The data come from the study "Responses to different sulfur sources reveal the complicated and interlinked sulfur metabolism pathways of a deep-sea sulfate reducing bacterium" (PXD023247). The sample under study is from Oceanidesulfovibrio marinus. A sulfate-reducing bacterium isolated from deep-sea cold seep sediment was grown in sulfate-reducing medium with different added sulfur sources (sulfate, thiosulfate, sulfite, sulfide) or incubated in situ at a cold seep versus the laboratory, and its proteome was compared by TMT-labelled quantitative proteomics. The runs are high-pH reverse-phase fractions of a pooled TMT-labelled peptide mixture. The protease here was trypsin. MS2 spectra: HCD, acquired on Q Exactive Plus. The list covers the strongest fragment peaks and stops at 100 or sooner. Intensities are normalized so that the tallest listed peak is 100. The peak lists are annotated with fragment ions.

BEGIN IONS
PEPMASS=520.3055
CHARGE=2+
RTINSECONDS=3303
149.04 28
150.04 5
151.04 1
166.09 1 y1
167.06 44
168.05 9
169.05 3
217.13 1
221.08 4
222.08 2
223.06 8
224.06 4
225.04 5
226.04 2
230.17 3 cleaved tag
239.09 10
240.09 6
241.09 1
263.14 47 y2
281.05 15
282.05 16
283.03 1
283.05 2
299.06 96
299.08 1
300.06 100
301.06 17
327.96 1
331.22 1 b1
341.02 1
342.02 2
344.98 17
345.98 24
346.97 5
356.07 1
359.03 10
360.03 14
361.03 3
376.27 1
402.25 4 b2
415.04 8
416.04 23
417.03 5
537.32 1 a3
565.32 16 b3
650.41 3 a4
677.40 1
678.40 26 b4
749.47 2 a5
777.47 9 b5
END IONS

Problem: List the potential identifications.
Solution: [TMT6plex]-TAYLVPF
Estimated probability: 98%
Could also be: -

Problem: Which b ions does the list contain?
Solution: b1, b2, b3, b4 and b5.

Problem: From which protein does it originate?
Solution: Sirohydrochlorin cobaltochelatase (E8L03_07730, A0ABX6NDZ4), residues 239 to 245 (other genes whose proteins hold it: 1).